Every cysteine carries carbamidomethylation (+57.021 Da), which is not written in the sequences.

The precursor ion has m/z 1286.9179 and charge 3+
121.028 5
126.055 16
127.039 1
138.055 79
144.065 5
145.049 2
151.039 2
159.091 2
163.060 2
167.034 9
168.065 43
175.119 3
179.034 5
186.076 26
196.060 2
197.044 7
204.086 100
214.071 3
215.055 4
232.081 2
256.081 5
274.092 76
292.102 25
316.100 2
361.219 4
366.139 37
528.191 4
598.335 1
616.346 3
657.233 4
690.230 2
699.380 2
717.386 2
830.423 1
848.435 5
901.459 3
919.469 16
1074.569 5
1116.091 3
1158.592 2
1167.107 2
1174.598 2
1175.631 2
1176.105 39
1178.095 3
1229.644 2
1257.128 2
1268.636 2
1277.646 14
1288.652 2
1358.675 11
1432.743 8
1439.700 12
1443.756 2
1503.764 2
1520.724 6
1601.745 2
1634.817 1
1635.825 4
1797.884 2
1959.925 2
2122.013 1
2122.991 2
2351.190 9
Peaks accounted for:
138.055: HexNAc fragment oxonium
144.065: HexNAc fragment oxonium
159.091: immonium W
168.065: HexNAc-2H2O oxonium
175.119: y1
186.076: HexNAc-H2O oxonium
204.086: HexNAc oxonium
274.092: NeuAc-H2O oxonium
292.102: NeuAc oxonium
361.219: y3
366.139: HexHexNAc oxonium
528.191: Hex2HexNAc oxonium
598.335: b5-H2O
616.346: b5
657.233: HexHexNAcNeuAc oxonium
699.380: b6-H2O
717.386: b6
830.423: b7-H2O
848.435: b7
901.459: b8-H2O
919.469: b8
1074.569: Y0^2
1174.598: b11
1176.105: Y1^2
1229.644: y12
1277.646: Y2^2
1358.675: Y3^2
1439.700: Y4^2
1443.756: b14
1520.724: Y5^2
2351.190: Y1
Proposed sequence: KTLSWTMAPSALGVMN(+1710.60)VSVR
Est. probability: 0.90
Not ruled out: none close
Modified residues: an N-glycan of composition HexNAc3Hex5NeuAc1 on N16
Theoretical neutral mass: 3857.7208 Da
Bond coverage: 8 of 19
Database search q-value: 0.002
Neutral mass: 3857.732 Da
Order not shown by the fragments: K1-W5, P9-A11, L12-V14, M15-V17, S18-V19

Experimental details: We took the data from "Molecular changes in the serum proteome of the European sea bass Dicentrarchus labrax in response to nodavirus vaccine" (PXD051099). Sample source (organism): Dicentrarchus labrax. Sample conditions: material: blood serum. Protease for the digest: trypsin. Which instrument? Orbitrap Exploris 480.